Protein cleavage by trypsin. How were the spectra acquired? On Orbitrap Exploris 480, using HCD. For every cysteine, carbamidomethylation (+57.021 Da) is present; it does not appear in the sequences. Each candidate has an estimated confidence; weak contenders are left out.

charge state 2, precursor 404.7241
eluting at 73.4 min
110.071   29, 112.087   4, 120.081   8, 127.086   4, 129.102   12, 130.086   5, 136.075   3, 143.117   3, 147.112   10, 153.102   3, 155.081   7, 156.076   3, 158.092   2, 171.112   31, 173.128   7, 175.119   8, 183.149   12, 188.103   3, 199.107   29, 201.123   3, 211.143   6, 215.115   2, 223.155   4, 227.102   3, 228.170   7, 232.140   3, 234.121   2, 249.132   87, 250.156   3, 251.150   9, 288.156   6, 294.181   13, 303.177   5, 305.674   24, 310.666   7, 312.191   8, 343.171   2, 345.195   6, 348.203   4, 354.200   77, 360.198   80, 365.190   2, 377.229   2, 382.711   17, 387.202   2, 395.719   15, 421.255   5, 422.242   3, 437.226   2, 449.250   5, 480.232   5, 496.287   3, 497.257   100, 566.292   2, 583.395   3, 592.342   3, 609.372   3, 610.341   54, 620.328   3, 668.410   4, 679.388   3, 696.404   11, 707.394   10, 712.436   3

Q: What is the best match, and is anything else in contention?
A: TPLHGAGR [99%]

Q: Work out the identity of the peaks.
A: 110.071 -> imm(H) | 112.087 -> imm(R-NH3) | 158.092 -> y1-NH3+ | 171.112 -> a2+ | 175.119 -> y1+ | 183.149 -> internal-PL-CO | 199.107 -> b2+ | 211.143 -> internal-PL | 215.115 -> y2-NH3+ | 223.155 -> internal-LH-CO | 232.140 -> y2+ | 249.132 -> y5++ | 251.150 -> internal-LH | 294.181 -> b3-H2O+ | 303.177 -> y3+ | 305.674 -> y6++ | 312.191 -> b3+ | 343.171 -> y4-NH3+ | 348.203 -> internal-PLH | 354.200 -> y7++ | 360.198 -> y4+ | 395.719 -> precursor-H2O++ | 421.255 -> a4+ | 449.250 -> b4+ | 480.232 -> y5-NH3+ | 497.257 -> y5+ | 610.341 -> y6+ | 707.394 -> y7+

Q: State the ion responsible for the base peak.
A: Peak m/z 497.257 -> y5+: the last 5 residues (HGAGR), charge 1+.

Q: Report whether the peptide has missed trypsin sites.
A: No missed cleavages.

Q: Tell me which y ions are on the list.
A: y1, y2, y3, y4, y5, y6 and y7.